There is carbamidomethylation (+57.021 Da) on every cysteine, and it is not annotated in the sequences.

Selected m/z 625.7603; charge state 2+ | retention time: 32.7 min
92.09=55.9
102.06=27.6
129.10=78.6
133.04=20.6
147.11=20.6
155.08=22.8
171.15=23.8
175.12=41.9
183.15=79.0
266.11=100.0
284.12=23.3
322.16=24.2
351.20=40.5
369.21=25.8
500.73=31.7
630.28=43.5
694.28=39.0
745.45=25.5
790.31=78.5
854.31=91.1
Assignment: EGPLCEENM[Oxidation]R 99%
Modified residues: oxidation on M9
Elemental formula: C48H79N15O20S2
Measured neutral mass: 1249.506 Da
Residues the ladder does not order: E1-P3, E6-N8
Fragment matches:
* 266.11 = b3-H2O
* 854.31 = y6
* 790.31 = y6-CH4SO
* 630.28 = y5-CH4SO
* 175.12 = y1
* 694.28 = y5
* 102.06 = a1
* 322.16 = y2
* 284.12 = b3
* 133.04 = Imm-C(cam)

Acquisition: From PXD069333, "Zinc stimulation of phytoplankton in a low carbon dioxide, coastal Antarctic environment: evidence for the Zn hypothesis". Sample conditions: organism: marine phytoplankton community (marine metagenome); material: seawater particulate biomass on GFF filter; setting: coastal Antarctic surface ocean, shipboard incubation; treatment: zinc. Digested with trypsin. Instrument for these spectra: Orbitrap Fusion.